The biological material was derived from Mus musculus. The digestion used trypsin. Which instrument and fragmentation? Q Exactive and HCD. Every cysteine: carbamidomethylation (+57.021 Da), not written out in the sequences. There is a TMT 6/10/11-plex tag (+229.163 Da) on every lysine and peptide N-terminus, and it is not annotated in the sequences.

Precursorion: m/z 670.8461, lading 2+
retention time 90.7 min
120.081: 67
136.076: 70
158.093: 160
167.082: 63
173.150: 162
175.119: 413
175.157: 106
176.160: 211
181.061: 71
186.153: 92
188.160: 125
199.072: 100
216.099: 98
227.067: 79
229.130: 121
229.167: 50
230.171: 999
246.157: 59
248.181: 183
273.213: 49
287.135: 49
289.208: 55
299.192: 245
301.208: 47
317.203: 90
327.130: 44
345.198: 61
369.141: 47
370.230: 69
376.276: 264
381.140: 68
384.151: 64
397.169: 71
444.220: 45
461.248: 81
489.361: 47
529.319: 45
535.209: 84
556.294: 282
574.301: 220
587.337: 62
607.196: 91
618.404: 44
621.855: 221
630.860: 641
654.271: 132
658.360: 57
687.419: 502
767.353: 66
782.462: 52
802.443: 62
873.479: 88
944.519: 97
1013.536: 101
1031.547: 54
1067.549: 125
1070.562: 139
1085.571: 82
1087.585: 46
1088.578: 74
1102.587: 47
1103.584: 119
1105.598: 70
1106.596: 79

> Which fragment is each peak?
175.119: y1
246.157: y2
461.248: y4
687.419: y6
802.443: y7
873.479: y8
944.519: y9
397.169: b1
654.271: b4
767.353: b5
158.093: y1-NH3
229.130: y2-NH3
444.220: y4-NH3
370.230: b2-H3PO4
556.294: b4-H3PO4
782.462: b6-H3PO4
621.855: p-H3PO4++
287.135: internal SQA
230.171: cleaved tag

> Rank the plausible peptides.
S[+79.9663]AADLISQAR
Confidence: 99%